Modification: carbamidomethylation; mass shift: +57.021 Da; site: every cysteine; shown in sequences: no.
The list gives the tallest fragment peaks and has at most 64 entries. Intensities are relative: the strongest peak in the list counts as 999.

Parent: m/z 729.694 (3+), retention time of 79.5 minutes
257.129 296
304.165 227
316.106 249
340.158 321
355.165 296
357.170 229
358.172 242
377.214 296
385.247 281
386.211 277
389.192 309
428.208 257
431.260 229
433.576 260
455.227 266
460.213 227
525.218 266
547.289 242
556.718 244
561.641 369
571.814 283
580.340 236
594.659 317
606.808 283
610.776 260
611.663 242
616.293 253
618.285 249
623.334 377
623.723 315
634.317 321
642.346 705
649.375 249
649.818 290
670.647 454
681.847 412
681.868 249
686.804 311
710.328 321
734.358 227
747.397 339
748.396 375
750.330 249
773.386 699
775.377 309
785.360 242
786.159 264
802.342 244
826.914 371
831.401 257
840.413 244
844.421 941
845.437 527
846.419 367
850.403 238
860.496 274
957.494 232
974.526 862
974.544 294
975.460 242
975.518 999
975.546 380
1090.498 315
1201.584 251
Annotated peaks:
b4 357.170
y3 385.247
b5 428.208
b6-17 525.218
y5 642.346
y6 773.386
b9 785.360
y7 844.421
y8 975.460
Ranked matches: {"DGAIANAATVLTNMAMQEPLR": 0.90}
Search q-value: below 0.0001 | Observed mass: 2186.060 Da

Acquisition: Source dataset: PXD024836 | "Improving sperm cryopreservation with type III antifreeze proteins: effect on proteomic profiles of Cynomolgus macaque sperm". Sample conditions: organism: Macaca fascicularis; material: sperm. The digesting enzyme was trypsin. Acquisition instrument: timsTOF Pro.